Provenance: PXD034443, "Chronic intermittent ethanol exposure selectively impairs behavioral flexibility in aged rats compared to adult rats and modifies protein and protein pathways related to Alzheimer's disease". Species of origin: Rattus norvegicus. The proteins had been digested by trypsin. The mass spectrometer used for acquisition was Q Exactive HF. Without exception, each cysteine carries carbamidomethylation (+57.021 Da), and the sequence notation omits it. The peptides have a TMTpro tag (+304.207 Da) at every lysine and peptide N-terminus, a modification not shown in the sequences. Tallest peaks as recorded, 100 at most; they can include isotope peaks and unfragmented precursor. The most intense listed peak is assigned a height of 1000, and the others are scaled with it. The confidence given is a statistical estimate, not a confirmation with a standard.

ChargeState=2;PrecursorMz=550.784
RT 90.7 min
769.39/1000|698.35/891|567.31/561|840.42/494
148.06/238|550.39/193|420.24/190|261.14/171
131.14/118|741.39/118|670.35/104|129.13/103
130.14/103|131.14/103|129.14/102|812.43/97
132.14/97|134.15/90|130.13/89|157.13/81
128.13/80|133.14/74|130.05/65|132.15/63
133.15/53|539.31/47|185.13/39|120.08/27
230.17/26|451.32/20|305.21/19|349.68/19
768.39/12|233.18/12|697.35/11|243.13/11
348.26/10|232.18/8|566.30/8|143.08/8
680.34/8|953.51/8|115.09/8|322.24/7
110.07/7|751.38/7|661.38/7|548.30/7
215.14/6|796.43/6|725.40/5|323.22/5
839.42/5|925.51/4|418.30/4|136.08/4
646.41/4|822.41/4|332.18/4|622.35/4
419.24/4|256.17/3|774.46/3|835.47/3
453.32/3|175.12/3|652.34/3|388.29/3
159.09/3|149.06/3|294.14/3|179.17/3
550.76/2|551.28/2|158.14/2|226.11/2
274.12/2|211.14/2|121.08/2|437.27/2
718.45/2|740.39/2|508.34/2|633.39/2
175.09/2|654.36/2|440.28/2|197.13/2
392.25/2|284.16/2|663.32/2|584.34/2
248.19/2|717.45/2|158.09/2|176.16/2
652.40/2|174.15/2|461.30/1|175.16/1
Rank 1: DFMAALE (confident)
Modified residues: only the fixed ones; Molecular formula: C43[13C]7H78N8[15N]2O15S; Theoretical neutral mass: 1099.5544 Da; Intensity explained: 92%; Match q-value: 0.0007; Peptide ends: one end was not made by the enzyme; Residues the ladder does not order: none
Explained peaks:
115.09: internal-AA-CO
120.08: F immonium
121.08: F immonium isotope
128.13: reporter ion
129.13: reporter ion
129.14: reporter ion
130.05: y1-H2O
130.13: reporter ion
130.14: reporter ion
131.14: reporter ion
131.14: reporter ion
132.14: reporter ion
132.15: reporter ion
133.14: reporter ion
133.15: reporter ion
134.15: reporter ion
143.08: internal-AA
148.06: y1
149.06: y1 isotope
157.13: internal-AL-CO
158.14: internal-AL-CO isotope
185.13: internal-AL
243.13: y2-H2O
256.17: internal-AAL
261.14: y2
274.12: internal-MAA
305.21: cleaved tag
332.18: y3
392.25: a1
420.24: b1
539.31: a2
567.31: b2
670.35: a3
680.34: b3-H2O
698.35: b3
741.39: a4
751.38: b4-H2O
769.39: b4
812.43: a5
822.41: b5-H2O
840.42: b5
925.51: a6
953.51: b6